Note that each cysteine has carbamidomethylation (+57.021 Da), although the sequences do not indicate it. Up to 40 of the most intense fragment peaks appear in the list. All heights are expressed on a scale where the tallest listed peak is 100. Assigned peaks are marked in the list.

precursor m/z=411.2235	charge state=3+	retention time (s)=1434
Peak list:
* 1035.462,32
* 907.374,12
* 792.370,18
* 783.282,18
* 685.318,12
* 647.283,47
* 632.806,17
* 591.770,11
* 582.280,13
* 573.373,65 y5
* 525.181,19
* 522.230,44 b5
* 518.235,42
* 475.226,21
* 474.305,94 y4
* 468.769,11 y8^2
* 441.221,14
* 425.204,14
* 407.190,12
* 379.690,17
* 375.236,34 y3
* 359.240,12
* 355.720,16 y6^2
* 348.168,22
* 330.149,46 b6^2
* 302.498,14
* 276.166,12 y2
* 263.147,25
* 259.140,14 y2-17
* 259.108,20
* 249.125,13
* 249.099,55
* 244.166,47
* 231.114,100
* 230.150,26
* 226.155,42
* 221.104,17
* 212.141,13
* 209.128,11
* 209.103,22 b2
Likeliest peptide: HASPEHVVVTR [very high, 99%]
Mods: none
Formula: C53H86N18O16
Theoretical neutral mass: 1230.6469 Da
Bonds covered: 7 of 10
Protein's organism: Homo sapiens
Observed mass: 1230.649 Da
Termini: one end was not made by the enzyme
Residues the ladder does not order: H1-A2, P4-E5, T10-R11

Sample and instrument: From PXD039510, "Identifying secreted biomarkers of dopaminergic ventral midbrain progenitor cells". Organism of origin: Homo sapiens. Conditions of this sample: method: label-free LC-MS/MS, Q Exactive HF-X. Proteins were digested with trypsin. Fragmentation mode: HCD.